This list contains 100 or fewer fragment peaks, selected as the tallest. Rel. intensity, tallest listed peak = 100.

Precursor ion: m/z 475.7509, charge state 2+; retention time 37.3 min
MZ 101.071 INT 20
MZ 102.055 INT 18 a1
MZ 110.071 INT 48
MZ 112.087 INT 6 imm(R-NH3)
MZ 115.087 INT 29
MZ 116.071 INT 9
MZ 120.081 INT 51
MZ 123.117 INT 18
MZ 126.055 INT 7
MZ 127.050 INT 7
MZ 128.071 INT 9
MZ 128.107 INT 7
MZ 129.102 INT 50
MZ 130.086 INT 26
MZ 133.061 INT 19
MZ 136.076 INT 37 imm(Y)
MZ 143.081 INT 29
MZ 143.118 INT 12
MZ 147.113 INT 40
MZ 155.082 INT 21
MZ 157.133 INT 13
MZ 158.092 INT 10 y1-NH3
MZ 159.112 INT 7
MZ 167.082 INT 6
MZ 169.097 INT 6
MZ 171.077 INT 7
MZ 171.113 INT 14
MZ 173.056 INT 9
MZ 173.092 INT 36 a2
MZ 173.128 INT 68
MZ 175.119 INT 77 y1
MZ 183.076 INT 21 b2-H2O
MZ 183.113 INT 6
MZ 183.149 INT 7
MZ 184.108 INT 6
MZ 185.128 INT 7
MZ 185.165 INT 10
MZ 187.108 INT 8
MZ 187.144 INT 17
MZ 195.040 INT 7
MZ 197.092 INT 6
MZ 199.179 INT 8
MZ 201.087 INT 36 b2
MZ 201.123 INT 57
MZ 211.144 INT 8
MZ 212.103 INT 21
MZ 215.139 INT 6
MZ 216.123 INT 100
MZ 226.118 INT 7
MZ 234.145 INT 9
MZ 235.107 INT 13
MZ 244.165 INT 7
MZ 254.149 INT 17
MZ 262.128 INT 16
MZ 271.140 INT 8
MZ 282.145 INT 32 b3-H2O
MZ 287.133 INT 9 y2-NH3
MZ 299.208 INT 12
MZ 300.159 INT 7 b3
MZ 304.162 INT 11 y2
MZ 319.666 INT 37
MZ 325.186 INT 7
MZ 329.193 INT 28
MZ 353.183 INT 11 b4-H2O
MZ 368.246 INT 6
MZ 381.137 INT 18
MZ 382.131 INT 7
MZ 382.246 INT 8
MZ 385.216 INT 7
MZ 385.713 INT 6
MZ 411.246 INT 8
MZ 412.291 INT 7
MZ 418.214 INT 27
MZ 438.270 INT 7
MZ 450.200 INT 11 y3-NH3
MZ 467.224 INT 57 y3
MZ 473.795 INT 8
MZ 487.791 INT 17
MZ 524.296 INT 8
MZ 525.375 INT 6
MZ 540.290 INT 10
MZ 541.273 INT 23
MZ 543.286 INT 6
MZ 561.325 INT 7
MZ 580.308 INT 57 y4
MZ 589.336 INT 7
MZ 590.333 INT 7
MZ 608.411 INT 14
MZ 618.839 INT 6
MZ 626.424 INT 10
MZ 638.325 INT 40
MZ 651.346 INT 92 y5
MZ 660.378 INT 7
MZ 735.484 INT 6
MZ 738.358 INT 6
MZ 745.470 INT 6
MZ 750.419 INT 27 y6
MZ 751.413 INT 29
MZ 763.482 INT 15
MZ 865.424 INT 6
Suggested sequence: EAVALYER
Probability: 0.99
Alternatives: none
Theoretical neutral mass: 949.4869 Da | Matched intensity: 30% | Backbone bonds with an ion: 6 of 7 | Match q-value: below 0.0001 | Protein: Signal recognition particle subunit SRP68 (Srp68, Q9VSS2) | Residues: 454-461 | Organism: Drosophila melanogaster | Observed mass: 949.487 Da | Residues the ladder does not order: E1-A2

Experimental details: Organism of origin: Drosophila melanogaster. Proteins were proteolysed with trypsin. MS instrument: Q Exactive | fragmentation: HCD.